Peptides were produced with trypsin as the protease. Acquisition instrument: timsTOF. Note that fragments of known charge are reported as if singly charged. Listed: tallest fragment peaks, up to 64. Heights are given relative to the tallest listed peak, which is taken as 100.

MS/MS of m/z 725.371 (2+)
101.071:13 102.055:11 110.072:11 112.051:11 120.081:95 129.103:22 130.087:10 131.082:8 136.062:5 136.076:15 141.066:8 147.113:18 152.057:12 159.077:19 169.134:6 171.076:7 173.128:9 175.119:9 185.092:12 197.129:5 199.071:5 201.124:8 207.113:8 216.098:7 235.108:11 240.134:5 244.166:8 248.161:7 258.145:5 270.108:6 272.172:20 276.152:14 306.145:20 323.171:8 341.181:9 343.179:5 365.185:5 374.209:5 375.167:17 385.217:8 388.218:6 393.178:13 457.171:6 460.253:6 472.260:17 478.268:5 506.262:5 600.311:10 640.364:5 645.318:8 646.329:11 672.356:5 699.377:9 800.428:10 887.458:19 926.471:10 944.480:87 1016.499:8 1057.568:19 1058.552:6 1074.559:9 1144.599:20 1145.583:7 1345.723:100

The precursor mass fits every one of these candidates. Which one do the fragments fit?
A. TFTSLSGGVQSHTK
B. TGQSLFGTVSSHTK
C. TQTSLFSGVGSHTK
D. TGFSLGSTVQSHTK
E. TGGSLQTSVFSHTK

Candidate D. The b and y ion matches total 6 for A, 6 for B, 5 for C, 14 for D and 8 for E.

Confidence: near certain, 99%
Ions assigned:
147.11	y1
248.16	y2
385.22	y3
600.31	y5
699.38	y6
800.43	y7
887.46	y8
944.48	y9
1057.57	y10
1144.60	y11
159.08	b2
306.15	b3
393.18	b4
506.26	b5
129.10	y1-H2O
130.09	y1-NH3
926.47	y9-H2O
141.07	b2-H2O
375.17	b4-H2O
131.08	a2
365.19	a4
478.27	a5
173.13	int SL-CO
201.12	int SL
207.11	int FS-CO
216.10	int QS
235.11	int FS
240.13	int SLG-H2O
258.15	int SLG
101.07	imm Q
110.07	imm H
120.08	imm F